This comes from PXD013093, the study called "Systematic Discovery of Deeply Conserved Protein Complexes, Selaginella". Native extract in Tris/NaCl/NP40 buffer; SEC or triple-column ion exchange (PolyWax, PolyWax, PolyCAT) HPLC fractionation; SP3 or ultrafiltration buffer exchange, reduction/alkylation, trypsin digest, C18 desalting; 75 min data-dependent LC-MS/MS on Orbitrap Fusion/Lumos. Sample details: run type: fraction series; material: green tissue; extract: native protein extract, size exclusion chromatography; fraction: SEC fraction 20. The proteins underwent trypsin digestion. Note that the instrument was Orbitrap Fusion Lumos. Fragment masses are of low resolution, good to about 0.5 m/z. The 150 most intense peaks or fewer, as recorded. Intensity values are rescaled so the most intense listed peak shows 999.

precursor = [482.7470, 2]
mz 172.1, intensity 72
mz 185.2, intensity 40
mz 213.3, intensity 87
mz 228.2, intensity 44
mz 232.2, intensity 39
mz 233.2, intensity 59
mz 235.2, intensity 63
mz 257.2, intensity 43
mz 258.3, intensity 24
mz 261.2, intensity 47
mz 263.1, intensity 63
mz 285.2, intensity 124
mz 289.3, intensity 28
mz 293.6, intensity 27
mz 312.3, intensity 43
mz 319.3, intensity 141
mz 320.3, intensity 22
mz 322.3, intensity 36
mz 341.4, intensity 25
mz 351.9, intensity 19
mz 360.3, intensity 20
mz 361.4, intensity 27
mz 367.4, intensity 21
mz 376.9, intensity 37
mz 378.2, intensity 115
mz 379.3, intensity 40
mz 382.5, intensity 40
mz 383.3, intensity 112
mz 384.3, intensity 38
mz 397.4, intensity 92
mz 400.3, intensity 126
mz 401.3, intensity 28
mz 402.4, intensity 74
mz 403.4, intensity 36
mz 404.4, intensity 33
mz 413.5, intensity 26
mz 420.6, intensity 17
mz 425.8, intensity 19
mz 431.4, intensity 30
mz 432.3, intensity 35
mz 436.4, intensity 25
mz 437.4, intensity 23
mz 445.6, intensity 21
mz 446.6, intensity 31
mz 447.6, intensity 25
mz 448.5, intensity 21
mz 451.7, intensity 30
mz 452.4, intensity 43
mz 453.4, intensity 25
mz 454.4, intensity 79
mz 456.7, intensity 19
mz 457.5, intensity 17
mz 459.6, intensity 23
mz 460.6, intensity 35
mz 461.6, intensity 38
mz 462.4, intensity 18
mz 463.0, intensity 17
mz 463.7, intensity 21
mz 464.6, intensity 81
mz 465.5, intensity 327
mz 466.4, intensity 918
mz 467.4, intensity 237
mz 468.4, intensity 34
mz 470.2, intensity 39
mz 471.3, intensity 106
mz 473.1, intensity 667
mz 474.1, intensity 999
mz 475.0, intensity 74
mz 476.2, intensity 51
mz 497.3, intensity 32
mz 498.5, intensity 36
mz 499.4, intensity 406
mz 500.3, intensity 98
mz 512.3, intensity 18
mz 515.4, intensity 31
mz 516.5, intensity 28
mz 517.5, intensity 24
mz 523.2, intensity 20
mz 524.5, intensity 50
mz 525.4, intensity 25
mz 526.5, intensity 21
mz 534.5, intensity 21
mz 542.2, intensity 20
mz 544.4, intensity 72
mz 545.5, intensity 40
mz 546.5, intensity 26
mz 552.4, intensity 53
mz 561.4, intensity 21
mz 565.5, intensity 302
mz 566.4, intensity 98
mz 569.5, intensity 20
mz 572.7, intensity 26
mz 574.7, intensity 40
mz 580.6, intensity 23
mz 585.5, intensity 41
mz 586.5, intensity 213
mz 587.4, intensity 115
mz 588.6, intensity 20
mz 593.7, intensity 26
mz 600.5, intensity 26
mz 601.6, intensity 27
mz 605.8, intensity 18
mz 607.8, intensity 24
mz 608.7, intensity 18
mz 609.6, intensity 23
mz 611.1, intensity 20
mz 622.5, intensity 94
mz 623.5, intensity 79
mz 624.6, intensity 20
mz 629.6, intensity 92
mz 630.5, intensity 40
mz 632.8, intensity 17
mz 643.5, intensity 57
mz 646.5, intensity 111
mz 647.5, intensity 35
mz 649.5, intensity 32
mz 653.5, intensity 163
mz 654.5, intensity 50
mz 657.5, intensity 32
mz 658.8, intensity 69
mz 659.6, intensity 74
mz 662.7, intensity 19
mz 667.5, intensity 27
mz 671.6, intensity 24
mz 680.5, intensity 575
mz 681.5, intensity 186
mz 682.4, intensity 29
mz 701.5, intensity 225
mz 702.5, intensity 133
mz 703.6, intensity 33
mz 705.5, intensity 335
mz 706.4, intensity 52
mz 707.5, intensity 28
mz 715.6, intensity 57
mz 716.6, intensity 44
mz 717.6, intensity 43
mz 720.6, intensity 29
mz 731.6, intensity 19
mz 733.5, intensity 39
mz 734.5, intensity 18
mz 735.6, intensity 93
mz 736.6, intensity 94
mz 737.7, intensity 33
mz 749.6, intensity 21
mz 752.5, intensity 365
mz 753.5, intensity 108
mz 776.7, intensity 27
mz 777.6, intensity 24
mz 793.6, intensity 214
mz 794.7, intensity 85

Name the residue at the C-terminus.
R = arginine.

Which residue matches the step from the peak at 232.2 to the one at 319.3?
The residue matching the gap of 87.1 is serine (S), residue mass 87.0.

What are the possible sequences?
{"GNLDVFSGR": "very strong"}

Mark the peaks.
{"232.2": "y2", "285.2": "b3", "319.3": "y3", "383.3": "b4-NH3", "384.3": "b4-NH3 M+1", "397.4": "y7²⁺", "400.3": "b4", "401.3": "b4 M+1", "466.4": "y4", "467.4": "y4 M+1", "474.1": "precursor-H2O²⁺", "499.4": "b5", "500.3": "b5 M+1", "565.5": "y5", "566.4": "y5 M+1", "646.5": "b6", "647.5": "b6 M+1", "680.5": "y6", "681.5": "y6 M+1", "733.5": "b7", "734.5": "b7 M+1", "793.6": "y7", "794.7": "y7 M+1"}